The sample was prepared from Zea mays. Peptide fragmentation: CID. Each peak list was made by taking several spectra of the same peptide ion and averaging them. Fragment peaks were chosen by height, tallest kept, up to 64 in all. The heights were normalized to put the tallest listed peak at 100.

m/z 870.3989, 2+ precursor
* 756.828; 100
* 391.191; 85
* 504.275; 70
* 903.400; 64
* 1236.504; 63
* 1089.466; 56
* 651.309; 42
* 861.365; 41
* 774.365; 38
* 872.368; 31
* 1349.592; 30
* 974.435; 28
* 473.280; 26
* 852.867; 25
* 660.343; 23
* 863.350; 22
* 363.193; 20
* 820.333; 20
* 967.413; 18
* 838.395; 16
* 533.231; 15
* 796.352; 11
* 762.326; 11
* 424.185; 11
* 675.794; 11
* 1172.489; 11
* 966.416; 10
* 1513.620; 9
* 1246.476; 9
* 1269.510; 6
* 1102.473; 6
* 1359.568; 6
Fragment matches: a3 at 363.193, b3 at 391.191, internal YIM[+15.9949] at 424.185, y5 at 473.280, b4 at 504.275, b5 at 651.309, y14²⁺ at 756.828, y8 at 774.365, b7-NH3 at 820.333, p-CH4SO²⁺ at 838.395, p-H2O²⁺ at 861.365, y9 at 903.400, b8 at 966.416, y10 at 974.435, y11 at 1089.466, y12-CH4SO at 1172.489, y12 at 1236.504, y13 at 1349.592
Best hit: NLYIM[+15.9949]DAEDGEAGGIR (0.99)
Molecular formula: C72H114N20O28S
Calculated monoisotopic mass: 1738.7832 Da
Explained intensity: 78%
Backbone bonds with an ion: 8 of 15